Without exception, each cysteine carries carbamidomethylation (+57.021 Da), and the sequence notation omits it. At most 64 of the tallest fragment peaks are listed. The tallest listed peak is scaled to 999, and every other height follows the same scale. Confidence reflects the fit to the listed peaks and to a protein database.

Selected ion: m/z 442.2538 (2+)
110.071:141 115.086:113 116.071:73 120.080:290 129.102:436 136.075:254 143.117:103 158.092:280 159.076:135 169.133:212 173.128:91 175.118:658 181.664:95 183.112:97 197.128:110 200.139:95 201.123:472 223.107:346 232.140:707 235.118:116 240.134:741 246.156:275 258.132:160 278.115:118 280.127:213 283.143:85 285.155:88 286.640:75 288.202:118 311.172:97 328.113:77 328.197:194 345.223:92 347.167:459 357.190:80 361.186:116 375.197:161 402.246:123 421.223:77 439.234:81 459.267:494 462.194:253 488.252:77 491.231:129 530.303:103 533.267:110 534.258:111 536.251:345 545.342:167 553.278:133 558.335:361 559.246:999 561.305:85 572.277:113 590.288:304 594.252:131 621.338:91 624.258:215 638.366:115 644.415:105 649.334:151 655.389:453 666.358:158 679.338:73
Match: DLPVNVAR
Posterior probability: 99%
Chemical formula: C38H66N12O12; Calculated monoisotopic mass: 882.4923 Da; Explained intensity: 26%; Cleavages seen: 6 of 7; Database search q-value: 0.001; Taxon: Mycobacterium tuberculosis; Measured neutral mass: 882.493 Da
Peak assignments: 175.12 y1, 459.27 y4, 201.12 a2, 655.39 y6, 558.34 y5, 158.09 y1-NH3, 246.16 y2, 328.20 y6²⁺, 638.37 y6-NH3, 311.17 int(PVN), 345.22 y3, 285.16 int(NVA)
Likely interfering peptide: KFYNLTPDDGR [z=3] - 232.14 y2, 347.17 y3, 439.23 b3, 462.19 y4, 553.28 b4, 559.25 y5, 666.36 b5

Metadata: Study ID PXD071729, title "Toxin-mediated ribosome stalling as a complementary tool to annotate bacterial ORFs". The biological source of the sample is Mycobacterium tuberculosis H37Rv. The protein sample was treated with trypsin for digestion. Source instrument: Orbitrap Eclipse.